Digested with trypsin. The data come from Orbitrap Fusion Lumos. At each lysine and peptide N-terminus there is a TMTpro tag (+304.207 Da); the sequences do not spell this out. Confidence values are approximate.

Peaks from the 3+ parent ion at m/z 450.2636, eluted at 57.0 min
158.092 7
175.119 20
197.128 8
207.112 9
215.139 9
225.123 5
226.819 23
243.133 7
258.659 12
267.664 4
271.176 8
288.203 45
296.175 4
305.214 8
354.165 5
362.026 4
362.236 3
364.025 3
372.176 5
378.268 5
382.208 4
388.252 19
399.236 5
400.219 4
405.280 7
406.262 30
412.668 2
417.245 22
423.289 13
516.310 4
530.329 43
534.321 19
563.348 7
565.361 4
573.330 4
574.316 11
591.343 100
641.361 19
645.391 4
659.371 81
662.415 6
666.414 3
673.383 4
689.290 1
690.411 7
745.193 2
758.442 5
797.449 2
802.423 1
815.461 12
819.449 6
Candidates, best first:
1) TQGVELEIR - 0.99
Modifications: only the fixed ones
Molecular formula: C52[13C]7H102N14[15N]2O19
Mass error: +0.5 ppm
Share of listed intensity explained: 80%
Bond coverage: 8 of 8
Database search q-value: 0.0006
Neutral mass: 1347.769 Da
Residues whose order the peaks leave open: none
Peak labels: 175.119 [y1] | 288.203 [y2] | 417.245 [y3] | 530.329 [y4] | 659.371 [y5] | 758.442 [y6] | 815.461 [y7] | 406.262 [b1] | 534.321 [b2] | 591.343 [b3] | 690.411 [b4] | 819.449 [b5] | 158.092 [y1-NH3] | 271.176 [y2-NH3] | 399.236 [y3-H2O] | 400.219 [y3-NH3] | 641.361 [y5-H2O] | 797.449 [y7-H2O] | 516.310 [b2-H2O] | 573.330 [b3-H2O] | 574.316 [b3-NH3] | 673.383 [b4-NH3] | 802.423 [b5-NH3] | 378.268 [a1] | 563.348 [a3] | 662.415 [a4] | 215.139 [EL-CO internal] | 225.123 [EL-H2O internal] | 243.133 [EL internal] | 354.165 [ELE-H2O internal] | 372.176 [ELE internal] | 305.214 [cleaved tag]